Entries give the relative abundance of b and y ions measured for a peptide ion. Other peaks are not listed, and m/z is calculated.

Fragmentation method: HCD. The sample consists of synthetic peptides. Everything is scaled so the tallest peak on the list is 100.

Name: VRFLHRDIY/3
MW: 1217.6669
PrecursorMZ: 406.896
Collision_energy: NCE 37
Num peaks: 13
182.081 51 y1
256.177 27 b2
327.198 4 b5²⁺
352.180 4 y5²⁺
403.245 24 b3
410.192 3 y3
462.762 100 b7²⁺
482.256 2 y7²⁺
516.329 15 b4
519.304 3 b8²⁺
566.293 14 y4
653.388 8 b5
703.352 14 y5

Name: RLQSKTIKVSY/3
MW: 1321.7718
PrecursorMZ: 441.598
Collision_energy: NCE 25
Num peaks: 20
182.081 100 y1
269.113 65 y2
270.192 10 b2
305.184 2 y5²⁺
307.193 12 b5²⁺
355.708 11 y6²⁺
357.716 31 b6²⁺
368.182 4 y3
398.251 43 b3
414.259 5 b7²⁺
419.755 5 y7²⁺
478.306 40 b8²⁺
485.283 63 b4
496.277 39 y4
527.840 87 b9²⁺
571.356 72 b10²⁺
609.361 35 y5
710.408 71 y6
714.426 4 b6
827.510 10 b7

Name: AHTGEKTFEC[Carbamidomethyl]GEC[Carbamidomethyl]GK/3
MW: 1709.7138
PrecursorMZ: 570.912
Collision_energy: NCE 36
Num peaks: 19
147.113 8 y1
204.134 16 y2
209.103 100 b2
310.151 12 b3
355.633 2 y6²⁺
364.165 41 y3
367.172 1 b4
493.208 6 y4
496.215 7 b5
550.229 31 y5
608.260 8 y10²⁺
624.310 3 b6
701.292 6 y12²⁺
710.260 47 y6
751.816 17 y13²⁺
839.302 27 y7
986.371 28 y8
1087.418 26 y9
1215.513 3 y10

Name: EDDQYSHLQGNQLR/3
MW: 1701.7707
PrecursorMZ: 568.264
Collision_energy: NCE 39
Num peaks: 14
175.119 34 y1
245.077 3 b2
288.203 11 y2
416.262 9 y3
483.267 30 y8²⁺
526.783 12 y9²⁺
530.305 11 y4
587.326 72 y5
608.315 7 y10²⁺
715.385 100 y6
828.469 91 y7
965.528 20 y8
1052.560 17 y9
1215.623 2 y10

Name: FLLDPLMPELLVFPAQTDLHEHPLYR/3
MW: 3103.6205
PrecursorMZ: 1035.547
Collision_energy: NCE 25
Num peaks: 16
175.119 17 y1
261.160 66 b2
374.244 12 b3
489.271 42 b4
548.319 11 y4
699.408 16 b6
788.897 9 y13²⁺
830.448 51 b7
862.431 12 y14²⁺
968.507 13 y16²⁺
1056.543 11 b9
1138.097 100 y19²⁺
1203.617 21 y20²⁺
1308.686 17 y22²⁺
1366.199 12 y23²⁺
1576.787 16 y13

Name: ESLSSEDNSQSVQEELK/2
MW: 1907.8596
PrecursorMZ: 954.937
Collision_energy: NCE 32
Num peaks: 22
147.113 40 y1
217.082 69 b2
260.197 52 y2
330.166 16 b3
389.239 32 y3
417.198 16 b4
504.230 3 b5
518.282 67 y4
633.273 3 b6
646.341 93 y5
745.409 42 y6
746.842 2 y13²⁺
748.300 5 b7
832.441 100 y7
960.500 28 y8
1047.532 55 y9
1161.575 43 y10
1164.465 2 b11
1276.602 60 y11
1405.644 26 y12
1492.676 34 y13
1579.708 35 y14